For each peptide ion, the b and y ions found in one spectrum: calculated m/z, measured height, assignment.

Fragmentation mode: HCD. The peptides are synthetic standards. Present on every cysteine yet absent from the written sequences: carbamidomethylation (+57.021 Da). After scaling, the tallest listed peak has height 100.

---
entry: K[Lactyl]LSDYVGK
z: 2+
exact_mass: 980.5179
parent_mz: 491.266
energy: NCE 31
ms2:
  - mass_to_charge: 147.113
    i: 62
    ion: "y1"
  - mass_to_charge: 204.134
    i: 64
    ion: "y2"
  - mass_to_charge: 291.150
    i: 14
    ion: "y5++"
  - mass_to_charge: 303.203
    i: 26
    ion: "y3"
  - mass_to_charge: 314.207
    i: 41
    ion: "b2"
  - mass_to_charge: 391.208
    i: 2
    ion: "y7++"
  - mass_to_charge: 401.239
    i: 8
    ion: "b3"
  - mass_to_charge: 466.266
    i: 15
    ion: "y4"
  - mass_to_charge: 516.266
    i: 11
    ion: "b4"
  - mass_to_charge: 581.293
    i: 13
    ion: "y5"
  - mass_to_charge: 668.325
    i: 100
    ion: "y6"
  - mass_to_charge: 679.330
    i: 5
    ion: "b5"
  - mass_to_charge: 781.409
    i: 55
    ion: "y7"
  - mass_to_charge: 835.420
    i: 1
    ion: "b7"

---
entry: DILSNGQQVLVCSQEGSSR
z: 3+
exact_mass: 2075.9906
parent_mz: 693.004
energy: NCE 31
ms2:
  - mass_to_charge: 175.119
    i: 31
    ion: "y1"
  - mass_to_charge: 229.118
    i: 89
    ion: "b2"
  - mass_to_charge: 262.151
    i: 9
    ion: "y2"
  - mass_to_charge: 332.156
    i: 13
    ion: "y6++"
  - mass_to_charge: 342.202
    i: 19
    ion: "b3"
  - mass_to_charge: 349.183
    i: 4
    ion: "y3"
  - mass_to_charge: 375.672
    i: 2
    ion: "y7++"
  - mass_to_charge: 406.204
    i: 36
    ion: "y4"
  - mass_to_charge: 455.688
    i: 4
    ion: "y8++"
  - mass_to_charge: 505.222
    i: 3
    ion: "y9++"
  - mass_to_charge: 600.299
    i: 31
    ion: "b6"
  - mass_to_charge: 663.306
    i: 100
    ion: "y6"
  - mass_to_charge: 750.338
    i: 49
    ion: "y7"
  - mass_to_charge: 767.868
    i: 2
    ion: "y14++"
  - mass_to_charge: 856.416
    i: 14
    ion: "b8"
  - mass_to_charge: 910.368
    i: 73
    ion: "y8"
  - mass_to_charge: 955.484
    i: 28
    ion: "b9"
  - mass_to_charge: 1009.437
    i: 51
    ion: "y9"
  - mass_to_charge: 1068.568
    i: 11
    ion: "b10"
  - mass_to_charge: 1122.521
    i: 20
    ion: "y10"
  - mass_to_charge: 1221.589
    i: 14
    ion: "y11"
  - mass_to_charge: 1648.771
    i: 1
    ion: "y15"

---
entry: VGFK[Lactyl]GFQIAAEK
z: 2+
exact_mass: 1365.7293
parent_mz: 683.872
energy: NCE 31
ms2:
  - mass_to_charge: 147.113
    i: 60
    ion: "y1"
  - mass_to_charge: 157.097
    i: 58
    ion: "b2"
  - mass_to_charge: 304.166
    i: 11
    ion: "b3"
  - mass_to_charge: 347.193
    i: 37
    ion: "y3"
  - mass_to_charge: 418.230
    i: 42
    ion: "y4"
  - mass_to_charge: 504.282
    i: 5
    ion: "b4"
  - mass_to_charge: 510.779
    i: 2
    ion: "b9++"
  - mass_to_charge: 531.314
    i: 10
    ion: "y5"
  - mass_to_charge: 532.293
    i: 36
    ion: "y9++"
  - mass_to_charge: 561.303
    i: 1
    ion: "b5"
  - mass_to_charge: 605.827
    i: 3
    ion: "y10++"
  - mass_to_charge: 634.338
    i: 12
    ion: "y11++"
  - mass_to_charge: 659.372
    i: 14
    ion: "y6"
  - mass_to_charge: 806.441
    i: 19
    ion: "y7"
  - mass_to_charge: 836.430
    i: 5
    ion: "b7"
  - mass_to_charge: 863.462
    i: 100
    ion: "y8"
  - mass_to_charge: 949.514
    i: 6
    ion: "b8"
  - mass_to_charge: 1020.551
    i: 7
    ion: "b9"
  - mass_to_charge: 1063.578
    i: 35
    ion: "y9"
  - mass_to_charge: 1091.588
    i: 2
    ion: "b10"
  - mass_to_charge: 1210.647
    i: 1
    ion: "y10"
  - mass_to_charge: 1267.668
    i: 10
    ion: "y11"